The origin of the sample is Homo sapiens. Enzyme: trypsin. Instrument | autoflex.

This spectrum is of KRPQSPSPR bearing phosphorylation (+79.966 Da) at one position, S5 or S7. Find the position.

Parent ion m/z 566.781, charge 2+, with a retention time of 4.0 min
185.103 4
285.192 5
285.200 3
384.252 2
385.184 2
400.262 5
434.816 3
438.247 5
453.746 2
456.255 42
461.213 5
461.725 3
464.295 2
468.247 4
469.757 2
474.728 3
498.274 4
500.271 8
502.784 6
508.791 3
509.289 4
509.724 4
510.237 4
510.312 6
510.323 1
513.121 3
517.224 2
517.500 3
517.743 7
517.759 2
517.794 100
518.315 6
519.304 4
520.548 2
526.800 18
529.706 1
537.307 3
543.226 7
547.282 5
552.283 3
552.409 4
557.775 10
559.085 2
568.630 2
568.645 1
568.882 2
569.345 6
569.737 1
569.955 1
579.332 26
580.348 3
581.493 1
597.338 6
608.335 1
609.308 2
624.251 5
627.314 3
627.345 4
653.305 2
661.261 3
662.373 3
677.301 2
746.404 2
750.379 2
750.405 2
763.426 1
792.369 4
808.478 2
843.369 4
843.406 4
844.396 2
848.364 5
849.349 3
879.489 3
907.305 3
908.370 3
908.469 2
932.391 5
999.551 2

The site turns out to be S5: KRPQS(+79.97)PSPR. ion(s): y4 at 456.255 and b5 at 677.301 | fits: S5 | does not fit: S7.

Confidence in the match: very high
Fragment assignments:
456.255: y4
848.364: y7
285.200: b2
510.312: b4
677.301: b5
438.247: y4-H2O
750.379: y7-H3PO4
453.746: y8-H3PO4++
579.332: b5-H3PO4
763.426: b7-H3PO4
517.794: precursor-H3PO4++
557.775: precursor-H2O++